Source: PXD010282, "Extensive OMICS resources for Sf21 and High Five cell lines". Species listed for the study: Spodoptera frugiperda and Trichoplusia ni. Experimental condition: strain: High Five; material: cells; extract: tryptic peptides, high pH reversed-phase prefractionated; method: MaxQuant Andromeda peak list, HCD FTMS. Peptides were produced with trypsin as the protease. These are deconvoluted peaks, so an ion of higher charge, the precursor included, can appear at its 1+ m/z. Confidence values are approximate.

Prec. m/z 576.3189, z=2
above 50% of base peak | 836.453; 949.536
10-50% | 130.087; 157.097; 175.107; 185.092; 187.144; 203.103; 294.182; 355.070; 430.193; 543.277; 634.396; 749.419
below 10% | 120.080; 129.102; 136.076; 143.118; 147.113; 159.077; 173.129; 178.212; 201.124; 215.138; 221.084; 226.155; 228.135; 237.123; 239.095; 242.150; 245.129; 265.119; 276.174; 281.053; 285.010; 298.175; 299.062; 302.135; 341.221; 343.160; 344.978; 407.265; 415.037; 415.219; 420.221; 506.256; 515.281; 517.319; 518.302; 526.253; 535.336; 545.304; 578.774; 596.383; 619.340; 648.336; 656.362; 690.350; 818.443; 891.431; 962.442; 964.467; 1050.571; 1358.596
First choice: TTISDVQIFK
Estimated probability: 99%
Elemental formula: C52H86N12O17
Theoretical neutral mass: 1150.6234 Da
Matched intensity: 70%
Bonds covered: 7 of 9
Ion assignments: 120.080 is imm. F | 129.102 is y1-H2O | 130.087 is y1-NH3 | 147.113 is y1 | 173.129 is int. IS-CO | 175.107 is a2 | 185.092 is b2-H2O | 187.144 is int. TI-CO | 201.124 is int. IS | 203.103 is b2 | 215.138 is int. TI | 228.135 is int. VQ | 242.150 is int. QI | 294.182 is y2 | 298.175 is b3-H2O | 302.135 is int. SDV | 341.221 is int. VQI | 343.160 is int. DVQ | 407.265 is y3 | 415.219 is int. ISDV | 430.193 is int. SDVQ | 518.302 is y4-NH3 | 634.396 is y5 | 749.419 is y6 | 818.443 is y7-H2O | 836.453 is y7 | 949.536 is y8